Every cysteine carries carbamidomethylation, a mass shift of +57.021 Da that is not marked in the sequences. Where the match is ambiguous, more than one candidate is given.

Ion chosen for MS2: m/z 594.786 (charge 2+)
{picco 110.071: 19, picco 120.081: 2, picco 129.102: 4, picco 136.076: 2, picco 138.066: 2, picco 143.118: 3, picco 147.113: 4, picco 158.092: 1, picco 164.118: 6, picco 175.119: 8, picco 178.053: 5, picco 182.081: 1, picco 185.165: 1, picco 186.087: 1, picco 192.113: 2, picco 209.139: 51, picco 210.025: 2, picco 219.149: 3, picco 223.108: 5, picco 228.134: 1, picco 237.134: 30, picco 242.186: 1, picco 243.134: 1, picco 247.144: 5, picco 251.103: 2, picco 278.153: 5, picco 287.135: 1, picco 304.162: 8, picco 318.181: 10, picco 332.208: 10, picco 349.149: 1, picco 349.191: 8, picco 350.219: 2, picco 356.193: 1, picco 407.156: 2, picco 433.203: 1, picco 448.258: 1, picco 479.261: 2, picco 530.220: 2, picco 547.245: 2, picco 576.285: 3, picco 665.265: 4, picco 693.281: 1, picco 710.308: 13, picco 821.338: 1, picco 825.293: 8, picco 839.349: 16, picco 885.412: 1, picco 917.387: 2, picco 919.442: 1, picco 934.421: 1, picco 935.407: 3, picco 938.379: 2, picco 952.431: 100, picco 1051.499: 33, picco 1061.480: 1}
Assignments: 952.431 (y7) | 209.139 (a2) | 1051.499 (y8) | 237.134 (b2) | 110.071 (immonium H) | 839.349 (y6) | 710.308 (y5) | 332.208 (b3-18) | 175.119 (y1) | 304.162 (y2) | 935.407 (y7-17) | 136.076 (immonium Y) | 350.219 (b3) | 547.245 (y4) | 479.261 (b4) | 530.220 (y4-17) | 407.156 (internal EYN) | 433.203 (y3) | 934.421 (y7-18) | 693.281 (y5-17) | 243.134 (internal LE) | 287.135 (y2-17) | 821.338 (y6-18) | 885.412 (b7) | 158.092 (y1-17)
Proposed sequence: HVLEYNEER - 99%
Mods: none; Calculated mass: 1187.5571 Da; Matched intensity: 76%; Cleavages seen: 8 of 8; Protein's organism: Mus musculus; Stretches of unproven order: none

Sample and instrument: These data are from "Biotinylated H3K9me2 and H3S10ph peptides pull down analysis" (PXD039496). Taxon: Mus musculus. The sample: strain: EGFP-SSC cell line; material: spermatogonial stem cell lysate; treatment: H3S10ph peptide bait; time: 48 h differentiation co-culture; extract: biotin-streptavidin peptide pull-down, on-bead digest. Cleavage enzyme: trypsin. Acquired on Orbitrap Fusion Lumos. The peak lists were processed by MaxQuant, which moves fragments of known charge to their 1+ m/z.